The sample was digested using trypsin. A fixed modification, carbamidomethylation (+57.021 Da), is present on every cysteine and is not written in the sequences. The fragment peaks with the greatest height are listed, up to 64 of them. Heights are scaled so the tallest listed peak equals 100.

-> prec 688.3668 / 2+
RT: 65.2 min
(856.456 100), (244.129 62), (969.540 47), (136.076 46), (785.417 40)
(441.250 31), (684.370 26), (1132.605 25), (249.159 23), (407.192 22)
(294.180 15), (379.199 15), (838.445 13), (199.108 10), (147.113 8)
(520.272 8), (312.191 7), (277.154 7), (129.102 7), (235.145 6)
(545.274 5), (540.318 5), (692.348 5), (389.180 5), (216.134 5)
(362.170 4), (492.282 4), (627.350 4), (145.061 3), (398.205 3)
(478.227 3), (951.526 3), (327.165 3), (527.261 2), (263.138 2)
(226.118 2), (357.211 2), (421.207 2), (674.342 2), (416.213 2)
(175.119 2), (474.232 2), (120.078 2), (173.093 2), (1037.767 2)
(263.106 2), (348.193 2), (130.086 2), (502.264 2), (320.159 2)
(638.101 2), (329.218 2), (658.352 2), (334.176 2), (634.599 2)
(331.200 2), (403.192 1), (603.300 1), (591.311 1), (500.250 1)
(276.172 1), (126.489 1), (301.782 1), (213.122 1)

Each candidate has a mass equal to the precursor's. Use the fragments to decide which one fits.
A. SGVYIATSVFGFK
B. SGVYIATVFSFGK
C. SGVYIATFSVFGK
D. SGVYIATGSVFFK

D fits best. Count of matched b and y ions: 13 for A, 12 for B, 12 for C and 15 for D.

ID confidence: high, 99%
Ions assigned: 147.113 y1 +K, 294.180 y2 +F, 441.250 y3 +F, 540.318 y4 +V, 627.350 y5 +S, 684.370 y6 +G, 785.417 y7 +T, 856.456 y8 +A, 969.540 y9 +I, 1132.605 y10 +Y, 145.061 b2 +SG, 244.129 b3 +V, 407.192 b4 +Y, 520.272 b5 +I, 591.311 b6 +A, 129.102 y1-H2O, 130.086 y1-NH3, 276.172 y2-H2O, 277.154 y2-NH3, 334.176 y6-NH3^2, 838.445 y8-H2O, 951.526 y9-H2O, 226.118 b3-H2O, 389.180 b4-H2O, 502.264 b5-H2O, 674.342 b7-H2O, 216.134 a3, 379.199 a4, 492.282 a5, 173.093 internal-AT, 235.145 internal-VY-CO, 263.138 internal-VY, 320.159 internal-GVY, 348.193 internal-YIA, 120.078 immonium F, 136.076 immonium Y